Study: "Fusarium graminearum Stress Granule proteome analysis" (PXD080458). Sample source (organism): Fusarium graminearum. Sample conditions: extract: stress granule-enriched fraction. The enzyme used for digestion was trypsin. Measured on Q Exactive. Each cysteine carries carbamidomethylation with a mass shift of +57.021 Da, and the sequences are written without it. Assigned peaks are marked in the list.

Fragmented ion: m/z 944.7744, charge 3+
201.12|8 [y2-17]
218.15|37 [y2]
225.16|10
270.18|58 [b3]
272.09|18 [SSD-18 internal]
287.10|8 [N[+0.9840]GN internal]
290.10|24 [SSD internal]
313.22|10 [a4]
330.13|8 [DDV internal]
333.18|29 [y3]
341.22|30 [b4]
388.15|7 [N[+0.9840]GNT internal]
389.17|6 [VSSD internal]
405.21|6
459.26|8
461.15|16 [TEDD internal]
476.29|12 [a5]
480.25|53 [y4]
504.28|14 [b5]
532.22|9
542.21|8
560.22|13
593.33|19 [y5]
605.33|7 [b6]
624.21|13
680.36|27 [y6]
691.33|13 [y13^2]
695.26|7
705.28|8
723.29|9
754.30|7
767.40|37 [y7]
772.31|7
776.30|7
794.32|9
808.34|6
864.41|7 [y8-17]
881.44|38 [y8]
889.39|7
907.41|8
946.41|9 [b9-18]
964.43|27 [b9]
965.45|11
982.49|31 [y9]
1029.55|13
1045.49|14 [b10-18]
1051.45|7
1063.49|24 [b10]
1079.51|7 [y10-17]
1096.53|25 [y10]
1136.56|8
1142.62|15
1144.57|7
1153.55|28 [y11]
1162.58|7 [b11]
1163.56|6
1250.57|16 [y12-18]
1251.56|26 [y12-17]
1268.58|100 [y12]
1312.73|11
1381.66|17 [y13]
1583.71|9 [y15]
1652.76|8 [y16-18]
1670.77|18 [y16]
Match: GVLAYTEDDVVSSDLN[+0.9840]GNTNSSIFDAK (99%)
Modified residues: deamidation on N16 | Mass error: +1.0 ppm | Bonds covered: 20 of 26 | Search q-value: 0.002 | Residues the ladder does not order: G1-L3, E7-D9, S13-D14, A26-K27